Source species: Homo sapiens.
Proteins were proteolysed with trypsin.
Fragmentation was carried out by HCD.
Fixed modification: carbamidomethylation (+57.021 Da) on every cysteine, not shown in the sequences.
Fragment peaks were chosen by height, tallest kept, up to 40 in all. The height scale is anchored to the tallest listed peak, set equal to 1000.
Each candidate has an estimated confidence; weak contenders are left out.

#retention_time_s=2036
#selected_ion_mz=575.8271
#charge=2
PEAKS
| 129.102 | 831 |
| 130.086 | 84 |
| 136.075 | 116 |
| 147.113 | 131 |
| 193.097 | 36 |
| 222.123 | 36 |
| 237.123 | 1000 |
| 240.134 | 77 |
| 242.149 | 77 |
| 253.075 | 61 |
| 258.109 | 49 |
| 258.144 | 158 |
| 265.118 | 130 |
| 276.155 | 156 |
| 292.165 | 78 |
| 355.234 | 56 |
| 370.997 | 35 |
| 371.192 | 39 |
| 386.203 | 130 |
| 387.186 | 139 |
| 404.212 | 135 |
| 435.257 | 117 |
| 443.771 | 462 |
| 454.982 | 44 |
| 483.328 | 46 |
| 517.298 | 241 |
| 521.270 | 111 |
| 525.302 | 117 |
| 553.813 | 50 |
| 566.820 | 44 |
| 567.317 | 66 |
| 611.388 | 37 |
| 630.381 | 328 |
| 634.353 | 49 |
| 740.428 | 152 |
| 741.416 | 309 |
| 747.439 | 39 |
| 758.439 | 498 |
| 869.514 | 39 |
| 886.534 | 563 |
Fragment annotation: 147.113 y1 +K, 276.155 y2 +E, 404.212 y3 +Q, 517.298 y4 +L, 630.381 y5 +L, 758.439 y6 +Q, 886.534 y7 +K, 443.771 y7^2, 525.302 y8^2 +Y, 265.118 b2 +TY, 521.270 b4 +KQ, 634.353 b5 +L, 747.439 b6 +L, 129.102 y1-H2O, 130.086 y1-NH3, 258.144 y2-H2O, 386.203 y3-H2O, 387.186 y3-NH3, 740.428 y6-H2O, 741.416 y6-NH3, 869.514 y7-NH3, 435.257 y7-NH3^2, 237.123 a2, 566.820 precursor-H2O^2, 567.317 precursor-NH3^2, 242.149 int(QL), 258.109 int(QE), 292.165 int(YK), 355.234 int(QLL), 371.192 int(LQE), 483.328 int(KQLL), 136.075 imm Y
Top hit: TYKQLLQEK
Confidence: near certain
Modifications: none | Theoretical neutral mass: 1149.6394 Da | Mass error: +0.2 ppm | Bonds covered: 8 of 8 | Protein's organism: Homo sapiens | Measured neutral mass: 1149.640 Da | Residues whose order the peaks leave open: none